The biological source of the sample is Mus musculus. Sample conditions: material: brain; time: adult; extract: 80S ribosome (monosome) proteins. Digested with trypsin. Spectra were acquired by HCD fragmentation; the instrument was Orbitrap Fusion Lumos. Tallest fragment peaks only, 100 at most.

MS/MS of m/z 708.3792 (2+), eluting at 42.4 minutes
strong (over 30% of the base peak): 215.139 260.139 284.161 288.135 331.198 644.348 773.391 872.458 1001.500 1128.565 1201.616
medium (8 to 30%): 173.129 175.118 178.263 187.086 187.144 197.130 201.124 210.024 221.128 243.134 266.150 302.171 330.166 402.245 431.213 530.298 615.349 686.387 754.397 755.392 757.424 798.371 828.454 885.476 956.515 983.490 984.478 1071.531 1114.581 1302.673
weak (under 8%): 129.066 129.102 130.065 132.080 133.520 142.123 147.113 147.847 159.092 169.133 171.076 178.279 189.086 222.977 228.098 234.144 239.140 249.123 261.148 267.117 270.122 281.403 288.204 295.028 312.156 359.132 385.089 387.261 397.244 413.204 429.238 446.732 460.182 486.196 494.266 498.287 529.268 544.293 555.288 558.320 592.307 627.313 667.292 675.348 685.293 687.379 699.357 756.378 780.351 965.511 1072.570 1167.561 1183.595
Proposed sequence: ITSLEVENQNLR 99%
Modifications: none | Elemental formula: C59H102N18O22 | Intensity explained: 62% | Cleavages seen: 11 of 11 | Species: Mus musculus | Measured neutral mass: 1414.744 Da | Order not shown by the fragments: none
Identified fragments: internal TS-H2O = 171.08 | internal SL-CO = 173.13 | y1 = 175.12 | a2 = 187.14 | internal TS = 189.09 | b2-H2O = 197.13 | internal SL = 201.12 | b2 = 215.14 | internal LE = 243.13 | b3-H2O = 284.16 | y2 = 288.20 | b3 = 302.17 | internal SLE-H2O = 312.16 | internal SLE = 330.17 | b4-H2O = 397.24 | y3 = 402.25 | internal TSLE = 431.21 | internal ENQN = 486.20 | y4 = 530.30 | b5 = 544.29 | y10-H2O 2+ = 592.31 | y5-NH3 = 627.31 | y5 = 644.35 | b7-H2O = 754.40 | y6 = 773.39 | y7 = 872.46 | y8-H2O = 983.49 | y8-NH3 = 984.48 | y8 = 1001.50 | y9 = 1114.58 | b10 = 1128.57 | y10-H2O = 1183.60 | y10 = 1201.62 | y11 = 1302.67
Likely interfering peptide: TWGDAGAAAGGGIPSK (2+), giving y1 = 147.11 | y2 = 234.14 | b2 = 288.14 | y3 = 331.20 | b4 = 460.18 | y6 = 558.32 | y7 = 615.35 | y8 = 686.39 | y9 = 757.42 | y10 = 828.45 | y11 = 885.48 | y12 = 956.52